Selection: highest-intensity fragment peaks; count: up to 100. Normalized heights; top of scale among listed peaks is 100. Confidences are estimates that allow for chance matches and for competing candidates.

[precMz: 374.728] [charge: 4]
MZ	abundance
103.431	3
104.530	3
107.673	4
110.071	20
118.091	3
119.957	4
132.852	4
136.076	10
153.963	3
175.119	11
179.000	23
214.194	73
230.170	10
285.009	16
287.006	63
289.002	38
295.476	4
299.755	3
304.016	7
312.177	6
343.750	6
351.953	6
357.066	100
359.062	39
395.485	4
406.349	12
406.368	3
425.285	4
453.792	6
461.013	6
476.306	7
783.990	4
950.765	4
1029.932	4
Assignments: immonium H = 110.071, y1+ = 175.119, cleaved tag = 230.170, immonium Y = 136.076, b2++ = 343.750, y2+ = 312.177, b3++ = 425.285
Top hit: (+229.16)-VK(+229.16)YTPHHR
Est. probability: 0.90
Could also be: none close
Monoisotopic mass: 1494.8825 Da
Share of listed intensity explained: 13%
Protein's organism: Homo sapiens
Neutral mass: 1494.883 Da
Order not shown by the fragments: V1-K2, T4-H6

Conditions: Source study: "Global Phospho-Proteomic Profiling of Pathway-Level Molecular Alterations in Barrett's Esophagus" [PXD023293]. The sample under study is from Homo sapiens. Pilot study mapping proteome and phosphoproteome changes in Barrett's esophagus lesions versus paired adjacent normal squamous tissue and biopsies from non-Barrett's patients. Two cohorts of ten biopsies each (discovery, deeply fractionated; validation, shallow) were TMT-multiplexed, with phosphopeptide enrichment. The enzyme used for digestion was trypsin. Instrument: Q Exactive HF-X. The peak lists were processed by MaxQuant, which moves fragments of known charge to their 1+ m/z.